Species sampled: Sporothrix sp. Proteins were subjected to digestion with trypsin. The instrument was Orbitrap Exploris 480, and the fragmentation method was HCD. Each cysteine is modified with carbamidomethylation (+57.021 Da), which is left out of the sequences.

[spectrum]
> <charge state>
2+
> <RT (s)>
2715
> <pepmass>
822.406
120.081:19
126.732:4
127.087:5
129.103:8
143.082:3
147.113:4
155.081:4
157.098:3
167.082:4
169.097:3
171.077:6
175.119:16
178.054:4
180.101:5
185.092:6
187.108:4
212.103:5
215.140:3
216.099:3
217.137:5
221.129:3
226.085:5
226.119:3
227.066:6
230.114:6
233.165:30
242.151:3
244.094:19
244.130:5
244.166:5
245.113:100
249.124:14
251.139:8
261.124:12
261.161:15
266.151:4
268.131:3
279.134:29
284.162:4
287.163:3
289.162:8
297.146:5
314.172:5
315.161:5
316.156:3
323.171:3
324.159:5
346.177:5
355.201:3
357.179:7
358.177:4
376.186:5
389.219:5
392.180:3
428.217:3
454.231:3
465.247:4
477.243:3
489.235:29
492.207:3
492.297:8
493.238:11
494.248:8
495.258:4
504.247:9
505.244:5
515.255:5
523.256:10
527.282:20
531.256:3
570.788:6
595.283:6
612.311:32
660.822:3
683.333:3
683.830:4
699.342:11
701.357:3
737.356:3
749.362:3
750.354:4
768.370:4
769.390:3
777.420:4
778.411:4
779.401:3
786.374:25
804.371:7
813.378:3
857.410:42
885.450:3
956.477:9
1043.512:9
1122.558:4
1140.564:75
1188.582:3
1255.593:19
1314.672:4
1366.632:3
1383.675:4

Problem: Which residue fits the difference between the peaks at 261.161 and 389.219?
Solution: The gap is 128.058, which matches glutamine (Q), residue mass 128.059.

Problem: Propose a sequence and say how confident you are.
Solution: FLQDPSVASSPPENR (confidence 0.99)

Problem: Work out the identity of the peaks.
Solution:
175.119 → y1
289.162 → y2
515.255 → y4
612.311 → y5
699.342 → y6
786.374 → y7
857.410 → y8
956.477 → y9
1043.512 → y10
1140.564 → y11
570.788 → y11^2
1255.593 → y12
261.161 → b2
389.219 → b3
504.247 → b4
595.283 → y5-NH3
768.370 → y7-H2O
1122.558 → y11-H2O
1366.632 → y13-NH3
769.390 → b7-H2O
233.165 → a2
157.098 → internal-PS-CO
167.082 → internal-PS-H2O
169.097 → internal-SV-H2O
185.092 → internal-PS
187.108 → internal-SV
216.099 → internal-QD-CO
242.151 → internal-LQ
244.094 → internal-QD
266.151 → internal-PSV-H2O
284.162 → internal-PSV
355.201 → internal-PSVA
357.179 → internal-LQD
454.231 → internal-LQDP
120.081 → F immonium

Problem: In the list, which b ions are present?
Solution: b2, b3 and b4.

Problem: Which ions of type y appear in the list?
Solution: y1, y2, y4, y5, y6, y7, y8, y9, y10, y11 and y12.

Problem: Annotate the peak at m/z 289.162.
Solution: That peak, m/z 289.162, is y2: the last 2 residues (NR), charge 1+.